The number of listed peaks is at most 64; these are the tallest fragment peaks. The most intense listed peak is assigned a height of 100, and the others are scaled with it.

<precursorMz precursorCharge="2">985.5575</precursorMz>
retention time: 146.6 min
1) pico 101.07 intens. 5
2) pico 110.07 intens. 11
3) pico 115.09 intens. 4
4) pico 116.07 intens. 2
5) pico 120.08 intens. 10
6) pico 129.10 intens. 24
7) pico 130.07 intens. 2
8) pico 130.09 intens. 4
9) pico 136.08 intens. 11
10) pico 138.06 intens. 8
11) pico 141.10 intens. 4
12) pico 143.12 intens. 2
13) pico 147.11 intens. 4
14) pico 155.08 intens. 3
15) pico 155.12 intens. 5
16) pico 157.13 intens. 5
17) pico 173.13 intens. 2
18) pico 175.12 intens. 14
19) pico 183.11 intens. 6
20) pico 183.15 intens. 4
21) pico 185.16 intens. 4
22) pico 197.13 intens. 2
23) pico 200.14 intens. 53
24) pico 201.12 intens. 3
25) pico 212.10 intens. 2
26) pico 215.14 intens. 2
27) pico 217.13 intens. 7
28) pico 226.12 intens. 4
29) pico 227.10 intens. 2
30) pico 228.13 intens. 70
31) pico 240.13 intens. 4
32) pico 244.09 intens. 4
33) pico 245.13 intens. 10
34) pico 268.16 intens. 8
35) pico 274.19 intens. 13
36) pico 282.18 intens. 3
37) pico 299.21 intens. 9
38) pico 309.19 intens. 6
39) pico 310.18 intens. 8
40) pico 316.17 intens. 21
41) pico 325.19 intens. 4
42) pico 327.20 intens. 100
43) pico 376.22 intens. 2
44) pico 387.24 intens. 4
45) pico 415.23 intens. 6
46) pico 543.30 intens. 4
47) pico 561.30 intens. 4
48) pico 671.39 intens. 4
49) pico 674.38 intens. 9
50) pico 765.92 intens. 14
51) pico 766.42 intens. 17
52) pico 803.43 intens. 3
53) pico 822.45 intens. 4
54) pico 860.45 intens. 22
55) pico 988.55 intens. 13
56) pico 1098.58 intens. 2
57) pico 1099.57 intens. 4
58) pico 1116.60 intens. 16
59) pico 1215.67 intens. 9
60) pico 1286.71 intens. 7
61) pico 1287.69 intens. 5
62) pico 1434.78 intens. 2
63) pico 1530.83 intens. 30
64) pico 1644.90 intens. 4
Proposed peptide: NLVIPFAVQKGELTGEVR, very strong, 99%
Mods: none
Chemical formula: C89H148N24O26
Theoretical neutral mass: 1969.0997 Da
Error: +0.4 ppm
Share of listed intensity explained: 76%
Source protein: Filamin-C (FLNC, Q14315)
Location: 1786-1803
Stretches of unproven order: N1-L2, P5-F6, T14-E16
Marked peaks: imm. Q = 101.07 | imm. F = 120.08 | y1+ = 175.12 | int. LT-H2O = 197.13 | a2+ = 200.14 | int. LT = 215.14 | int. PF-CO = 217.13 | b2+ = 228.13 | int. PF = 245.13 | y2+ = 274.19 | a3+ = 299.21 | b3-H2O+ = 309.19 | b3-NH3+ = 310.18 | int. PFA = 316.17 | b3+ = 327.20 | int. PFAV = 415.23 | int. PFAVQ = 543.30 | y5+ = 561.30 | int. PFAVQK = 671.39 | y6+ = 674.38 | y14++ = 765.92 | y14++ 13C = 766.42 | y7+ = 803.43 | y15++ = 822.45 | y8+ = 860.45 | y9+ = 988.55 | y10-H2O+ = 1098.58 | y10-NH3+ = 1099.57 | y10+ = 1116.60 | y11+ = 1215.67 | y12+ = 1286.71 | y14+ = 1530.83

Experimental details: The sample was sourced from Homo sapiens. Conditions of this sample: material: primary fibroblasts; treatment: interleukin 1-beta; extract: cytoplasmic fraction; method: Q Exactive, data-dependent, label-free. Precursors were fragmented using HCD.